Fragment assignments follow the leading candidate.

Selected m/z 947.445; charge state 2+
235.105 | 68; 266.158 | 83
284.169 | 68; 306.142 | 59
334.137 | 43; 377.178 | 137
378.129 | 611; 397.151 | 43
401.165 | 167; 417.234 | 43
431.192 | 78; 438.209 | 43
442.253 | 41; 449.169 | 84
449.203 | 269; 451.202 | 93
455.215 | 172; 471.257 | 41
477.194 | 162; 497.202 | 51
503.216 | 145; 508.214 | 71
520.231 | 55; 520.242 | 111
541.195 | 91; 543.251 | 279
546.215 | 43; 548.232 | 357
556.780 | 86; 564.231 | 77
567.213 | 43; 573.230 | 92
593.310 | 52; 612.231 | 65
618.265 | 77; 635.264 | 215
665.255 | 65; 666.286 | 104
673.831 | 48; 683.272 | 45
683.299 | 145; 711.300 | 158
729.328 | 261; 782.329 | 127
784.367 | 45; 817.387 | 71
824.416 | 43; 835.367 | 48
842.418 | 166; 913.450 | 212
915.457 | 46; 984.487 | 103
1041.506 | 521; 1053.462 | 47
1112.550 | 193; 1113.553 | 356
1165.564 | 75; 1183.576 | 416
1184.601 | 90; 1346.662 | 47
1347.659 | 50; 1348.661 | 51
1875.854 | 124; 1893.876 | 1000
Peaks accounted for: precursor 1893.876, b3 378.129, y10 1041.506, y12 1183.576, b5 548.232, y5 543.251, a4 449.203, y6 729.328, y8 913.450, y11 1112.550, internal DDVA 401.165, y7 842.418, b4 477.194, b6 711.300, a6 683.299, b7 782.329, a5 520.242, y9 984.487, y11 2+ 556.780, y2-H2O 266.158, b12 1165.564, a2 235.105, y2 284.169, internal AYA 306.142, y13 M+2 1348.661, y13 M+1 1347.659, y13 2+ 673.831, b8-H2O 835.367, y13 1346.662, y4-H2O 438.209, y7-H2O 824.416
Best match: FDDVAYAAGAALWSGDHK, probability 0.99
Formula: C86H120N22O27
Calculated mass: 1892.8693 Da
Bonds covered: 12 of 17
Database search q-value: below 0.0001
Taxon: Caulobacter vibrioides
Precursor neutral mass: 1892.875 Da
Order not shown by the fragments: F1-D3, S14-D16, H17-K18

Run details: Origin (species): Caulobacter vibrioides NA1000. Sample details: strain: NA1000; material: whole cells. Cleaved with trypsin. Measurements were performed with timsTOF Pro as the instrument.